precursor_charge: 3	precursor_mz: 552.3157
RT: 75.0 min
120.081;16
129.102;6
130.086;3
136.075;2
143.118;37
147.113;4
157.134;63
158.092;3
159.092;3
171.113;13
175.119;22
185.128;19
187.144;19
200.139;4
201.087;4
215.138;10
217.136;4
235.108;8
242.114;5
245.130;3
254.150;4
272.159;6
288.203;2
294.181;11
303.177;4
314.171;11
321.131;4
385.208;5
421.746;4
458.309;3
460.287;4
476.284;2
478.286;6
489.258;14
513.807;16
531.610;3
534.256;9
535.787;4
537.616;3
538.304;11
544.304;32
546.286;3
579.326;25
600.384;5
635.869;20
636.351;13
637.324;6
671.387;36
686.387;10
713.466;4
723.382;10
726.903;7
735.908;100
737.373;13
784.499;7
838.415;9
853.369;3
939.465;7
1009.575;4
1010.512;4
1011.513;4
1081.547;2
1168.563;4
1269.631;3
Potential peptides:
  AIEALMALRPETALR (confidence 0.99)
Formula: C72H127N21O21S; Matched intensity: 52%; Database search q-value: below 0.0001; Source protein: Heavy metal translocating P-type ATPase (Pden_3297, A1B781); Protein positions: 114-128; Protein's organism: Paracoccus denitrificans; Neutral mass: 1653.925 Da
Fragment matches:
157.134: a2
158.092: y1-NH3
175.119: y1
185.128: b2
201.087: internal EA
217.136: internal LM-CO
245.130: internal LM
288.203: y2
314.171: b3
385.208: b4
421.746: y7++
460.287: y4
478.286: y8++
513.807: y9++
579.326: y10++
635.869: y11++
671.387: y12++
686.387: y6
726.903: y13-H2O++
735.908: y13++
1009.575: y9-NH3
Apparently also in the isolation window: GITITSAATTTFWQR [z=3] - b2 171.113, b3 272.159, y2 303.177, y3 489.258, y5 737.373, y6 838.415, y7 939.465, y8 1010.512, y9 1081.547

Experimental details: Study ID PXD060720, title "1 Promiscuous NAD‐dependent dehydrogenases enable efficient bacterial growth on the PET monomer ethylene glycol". The sample was obtained from Paracoccus denitrificans SD1. Sample details: material: cells. The digesting enzyme was trypsin. How were the spectra acquired? On Orbitrap Exploris 480, using HCD.